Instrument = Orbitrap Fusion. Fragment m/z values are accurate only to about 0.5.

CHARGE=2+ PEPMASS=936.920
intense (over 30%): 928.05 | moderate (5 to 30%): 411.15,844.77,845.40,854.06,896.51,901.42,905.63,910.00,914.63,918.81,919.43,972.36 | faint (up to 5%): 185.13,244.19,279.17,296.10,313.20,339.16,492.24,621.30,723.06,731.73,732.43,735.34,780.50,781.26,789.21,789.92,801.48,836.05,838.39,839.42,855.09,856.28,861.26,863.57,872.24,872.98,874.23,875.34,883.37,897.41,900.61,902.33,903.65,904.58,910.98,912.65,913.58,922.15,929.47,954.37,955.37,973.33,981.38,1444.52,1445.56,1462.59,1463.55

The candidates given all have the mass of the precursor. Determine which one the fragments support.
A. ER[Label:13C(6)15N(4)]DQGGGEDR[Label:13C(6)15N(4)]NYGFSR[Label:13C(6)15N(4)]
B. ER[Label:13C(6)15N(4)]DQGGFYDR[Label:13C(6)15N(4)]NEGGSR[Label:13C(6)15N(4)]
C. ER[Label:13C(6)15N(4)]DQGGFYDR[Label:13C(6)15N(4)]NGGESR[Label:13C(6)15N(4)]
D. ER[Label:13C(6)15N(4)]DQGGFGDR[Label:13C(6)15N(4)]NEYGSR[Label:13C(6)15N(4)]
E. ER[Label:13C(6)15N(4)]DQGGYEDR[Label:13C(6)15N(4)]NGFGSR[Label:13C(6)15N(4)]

(D)
Matched b and y ions by option: 12 for A, 10 for B, 10 for C, 14 for D and 10 for E.

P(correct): 99%
Annotation: 185.13: y1+, 411.15: b3+, 492.24: y4+, 621.30: y5+, 731.73: y13++, 735.34: y6+, 789.21: y14++, 844.77: b15++, 863.57: y15-H2O++, 883.37: y7-H2O+, 901.42: y7+, 902.33: y7+ 13C, 928.05: precursor-H2O++, 954.37: b9-H2O+, 972.36: b9+, 973.33: b9+ 13C, 1444.52: y13-H2O+